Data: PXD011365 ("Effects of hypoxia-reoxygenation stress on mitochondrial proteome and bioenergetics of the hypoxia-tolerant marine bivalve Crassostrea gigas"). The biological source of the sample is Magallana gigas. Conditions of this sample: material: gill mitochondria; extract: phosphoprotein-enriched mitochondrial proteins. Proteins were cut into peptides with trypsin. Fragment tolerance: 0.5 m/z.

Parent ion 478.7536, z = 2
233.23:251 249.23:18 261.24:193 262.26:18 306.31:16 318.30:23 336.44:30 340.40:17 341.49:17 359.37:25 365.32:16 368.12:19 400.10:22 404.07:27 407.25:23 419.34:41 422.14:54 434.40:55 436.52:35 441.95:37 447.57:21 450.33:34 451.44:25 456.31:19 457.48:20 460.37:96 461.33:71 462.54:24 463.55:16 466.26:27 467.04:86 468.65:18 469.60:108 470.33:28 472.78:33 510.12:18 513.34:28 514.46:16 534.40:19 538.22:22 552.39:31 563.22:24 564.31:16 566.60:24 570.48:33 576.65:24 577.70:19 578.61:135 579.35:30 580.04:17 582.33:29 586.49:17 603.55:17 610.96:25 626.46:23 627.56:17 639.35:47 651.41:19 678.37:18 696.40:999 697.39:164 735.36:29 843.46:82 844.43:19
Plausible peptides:
  IFGGYLMR - 99%
Formula: C45H69N11O10S | Calculated mass: 955.4950 Da | Intensity explained: 56% | Measured neutral mass: 955.493 Da
Peak annotations: y_6 at 696.40; a_2 at 233.23; b_2 at 261.24; y_6 13C at 697.39; precursor-H2O++ at 469.60; y_7 at 843.46; y_5 at 639.35; y_3 at 419.34; y_4 at 582.33; b_3 at 318.30; b_5 at 538.22; y_7 13C at 844.43